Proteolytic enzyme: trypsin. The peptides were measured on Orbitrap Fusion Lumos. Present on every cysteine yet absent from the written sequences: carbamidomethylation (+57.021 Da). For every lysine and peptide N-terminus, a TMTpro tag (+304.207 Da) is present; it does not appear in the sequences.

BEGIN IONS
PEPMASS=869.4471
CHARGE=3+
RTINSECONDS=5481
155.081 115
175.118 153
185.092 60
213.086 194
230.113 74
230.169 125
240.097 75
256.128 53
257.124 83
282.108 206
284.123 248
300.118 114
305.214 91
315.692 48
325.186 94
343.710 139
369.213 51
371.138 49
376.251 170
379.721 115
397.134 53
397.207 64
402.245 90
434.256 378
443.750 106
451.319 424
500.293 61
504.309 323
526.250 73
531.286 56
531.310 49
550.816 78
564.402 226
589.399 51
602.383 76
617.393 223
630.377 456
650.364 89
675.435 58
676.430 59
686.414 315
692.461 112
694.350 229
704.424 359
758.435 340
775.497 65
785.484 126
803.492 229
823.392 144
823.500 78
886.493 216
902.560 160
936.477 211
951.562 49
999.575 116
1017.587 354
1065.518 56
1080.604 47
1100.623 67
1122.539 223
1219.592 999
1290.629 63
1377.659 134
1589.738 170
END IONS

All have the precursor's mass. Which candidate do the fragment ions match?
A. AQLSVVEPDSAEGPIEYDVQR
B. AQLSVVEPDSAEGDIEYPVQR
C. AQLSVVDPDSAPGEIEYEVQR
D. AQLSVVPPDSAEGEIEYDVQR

It's C: AQLSVVDPDSAPGEIEYEVQR. In terms of matched b and y ions, the counts are 8 for A, 8 for B, 19 for C and 9 for D.

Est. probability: 99%
Assignments:
  1219.592 y10
  704.424 b4
  1017.587 b7
  504.309 b2
  686.414 b4-H2O
  284.123 PGE internal
  803.492 b5
  694.350 y5
  1122.539 y9
  617.393 b3
  936.477 y7
  282.108 PDS-H2O internal
  213.086 DP internal
  376.251 b1
  1589.738 y14
  902.560 b6
  175.118 y1
  823.392 y6
  1377.659 y12
  785.484 b5-H2O
  999.575 b7-H2O
  155.081 PG internal
  300.118 PDS internal
  305.214 intact tag
  402.245 y3
  526.250 PGEIE internal
  775.497 a5
  397.207 PGEI internal
  1290.629 y11
  185.092 DP-CO internal
  676.430 a4
  1065.518 y8
  531.286 y4
  256.128 SAP internal
  589.399 a3
Likely interfering peptide: EPVQQLTQAQVEQMQLK (3+), giving y1 451.319, b2 531.310, y2 564.402, b3 630.377, y3 692.461, b4 758.435, y4 823.500, b5 886.493, y5 951.562, y6 1080.604, b7 1100.623